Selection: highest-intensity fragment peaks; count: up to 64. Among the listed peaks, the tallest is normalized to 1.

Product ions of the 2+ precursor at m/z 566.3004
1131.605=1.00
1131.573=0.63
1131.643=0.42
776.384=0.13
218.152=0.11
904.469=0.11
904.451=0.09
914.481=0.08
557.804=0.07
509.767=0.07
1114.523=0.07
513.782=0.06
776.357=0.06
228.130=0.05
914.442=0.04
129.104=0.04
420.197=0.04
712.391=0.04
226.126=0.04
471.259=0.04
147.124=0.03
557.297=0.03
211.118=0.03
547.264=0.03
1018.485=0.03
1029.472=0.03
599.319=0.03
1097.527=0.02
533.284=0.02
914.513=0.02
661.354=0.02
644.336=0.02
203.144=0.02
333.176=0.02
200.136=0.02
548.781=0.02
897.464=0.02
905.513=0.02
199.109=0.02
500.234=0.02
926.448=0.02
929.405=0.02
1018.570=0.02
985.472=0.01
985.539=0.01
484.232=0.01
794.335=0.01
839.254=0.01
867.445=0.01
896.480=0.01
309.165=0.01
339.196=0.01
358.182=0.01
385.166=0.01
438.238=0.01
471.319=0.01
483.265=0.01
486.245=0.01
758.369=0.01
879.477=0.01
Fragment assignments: y2 218.152; y3 333.176; y4 420.197; y5 533.284; y6 661.354; y7 776.384; y8 904.469; y9 1018.485; y9^2 509.767; b2 228.130; b4 471.259; b5 599.319; b6 712.391; b8 914.442; b9 985.472; y1-18 129.104; y6-17 644.336; y7-18 758.369; b3-17 339.196; b8-18 896.480; b8-17 897.464; b9-18^2 484.232; a2 200.136; p-18^2 557.297; p-17^2 557.804; p 1131.605
Candidate: LNKDQLSDAK - 99%
Modified residues: none; Molecular formula: C47H82N14O18; Theoretical neutral mass: 1130.5932 Da; Precursor mass error: -6.1 ppm; Share of listed intensity explained: 51%; Cleavages seen: 9 of 9; Protein: C2 domain-containing protein (T265_13172, A0A074ZSL3); Organism: Opisthorchis viverrini; Observed mass: 1130.586 Da; Residues the ladder does not order: none

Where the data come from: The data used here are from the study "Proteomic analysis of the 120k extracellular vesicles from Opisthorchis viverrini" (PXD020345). The sample was taken from Opisthorchis viverrini. Enzymatic digestion was performed using trypsin. MS instrument: TripleTOF 6600.